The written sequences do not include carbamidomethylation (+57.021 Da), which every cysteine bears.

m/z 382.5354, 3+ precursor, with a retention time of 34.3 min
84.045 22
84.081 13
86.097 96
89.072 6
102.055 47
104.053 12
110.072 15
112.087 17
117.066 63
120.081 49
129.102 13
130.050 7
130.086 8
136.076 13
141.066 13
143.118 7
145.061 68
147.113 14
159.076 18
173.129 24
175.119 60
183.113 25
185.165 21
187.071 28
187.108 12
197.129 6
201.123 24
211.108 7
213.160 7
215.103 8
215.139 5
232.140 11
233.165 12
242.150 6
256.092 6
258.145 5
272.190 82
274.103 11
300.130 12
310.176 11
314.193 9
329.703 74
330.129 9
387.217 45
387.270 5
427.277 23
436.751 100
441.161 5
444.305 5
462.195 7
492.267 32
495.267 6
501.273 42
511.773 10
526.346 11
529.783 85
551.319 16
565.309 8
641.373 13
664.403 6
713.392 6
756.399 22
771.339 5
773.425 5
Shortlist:
* SGKEPKEASGR (prob. 0.75)
* SGEKPKEASGR (prob. 0.15)
These differ by one swap of neighbours.
Fragment ions for the first candidate: 84.045 immonium E-H2O, 84.081 immonium K-NH3, 102.055 immonium E, 112.087 immonium R-NH3, 117.066 a2, 145.061 b2, 175.119 y1, 232.140 y2, 492.267 y9-H2O 2+, 501.273 y9 2+, 529.783 y10 2+

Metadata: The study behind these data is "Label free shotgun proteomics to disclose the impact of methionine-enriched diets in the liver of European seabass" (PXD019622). The sample analysed here came from Dicentrarchus labrax. Experimental condition: material: liver; time: 85 days of feeding. Protein cleavage by trypsin. The experiment used Q Exactive as its mass spectrometer.